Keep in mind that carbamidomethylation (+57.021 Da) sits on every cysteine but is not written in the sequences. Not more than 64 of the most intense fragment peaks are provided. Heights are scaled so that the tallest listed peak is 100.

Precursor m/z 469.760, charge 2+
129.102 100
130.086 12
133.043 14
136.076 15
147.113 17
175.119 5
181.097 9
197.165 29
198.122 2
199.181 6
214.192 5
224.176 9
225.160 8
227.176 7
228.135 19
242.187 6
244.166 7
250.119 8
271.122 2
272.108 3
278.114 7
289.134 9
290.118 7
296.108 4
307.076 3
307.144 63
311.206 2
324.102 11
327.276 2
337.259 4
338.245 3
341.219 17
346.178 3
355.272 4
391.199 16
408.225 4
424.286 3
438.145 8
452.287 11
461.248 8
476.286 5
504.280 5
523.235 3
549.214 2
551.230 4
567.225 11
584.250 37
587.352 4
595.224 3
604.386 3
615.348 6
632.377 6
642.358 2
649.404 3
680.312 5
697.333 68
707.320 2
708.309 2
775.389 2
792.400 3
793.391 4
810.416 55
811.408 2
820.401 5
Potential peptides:
1) KLLNYCK: secure, 99%
PTMs: only the fixed ones
Monoisotopic mass: 937.5055 Da
Matched intensity: 85%
Source protein: Aldo-keto reductase family 1, member C19 (Akr1c19, G3X9Y6)
Observed mass: 937.505 Da
Marked peaks: 129.10 (y1-H2O+), 697.33 (y5+), 307.14 (y2+), 810.42 (y6+), 584.25 (y4+), 228.14 (LN internal), 341.22 (LLN internal), 147.11 (y1+), 391.20 (LNY internal), 136.08 (immonium Y), 133.04 (immonium C(cam)), 130.09 (y1-NH3+), 324.10 (YC internal), 567.23 (y4-NH3+), 452.29 (b4-NH3+), 289.13 (y2-H2O+), 224.18 (b2-H2O+), 461.25 (prec-NH3++), 438.15 (NYC internal), 225.16 (b2-NH3+), 250.12 (NY-CO internal), 290.12 (y2-NH3+), 227.18 (LL internal), 278.11 (NY internal), 615.35 (b5-NH3+), 199.18 (LL-CO internal), 242.19 (b2+), 632.38 (b5+), 680.31 (y5-NH3+), 214.19 (a2+), 504.28 (LLNY internal), 337.26 (b3-H2O+), 355.27 (b3+), 551.23 (LNYC internal), 793.39 (y6-NH3+), 296.11 (YC-CO internal), 604.39 (a5+), 792.40 (b6+), 338.25 (b3-NH3+), 327.28 (a3+), 775.39 (b6-NH3+)

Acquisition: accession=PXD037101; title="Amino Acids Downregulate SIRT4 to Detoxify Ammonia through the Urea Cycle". The material is from Mus musculus. The study asks how amino acids regulate ammonia removal and shows that SIRT4 removes lysine carbamylation from ornithine transcarbamylase (OTC K307) to inactivate it. These two runs are carbamyl-lysine-enriched peptide analyses of mouse liver, used to screen for carbamylated proteins. Conditions of this sample: material: liver; extract: carbamyl-lysine peptide immunoenrichment. Enzymatic digestion was performed using trypsin. Peptides were fragmented with HCD and the spectra were recorded on Orbitrap Fusion Lumos.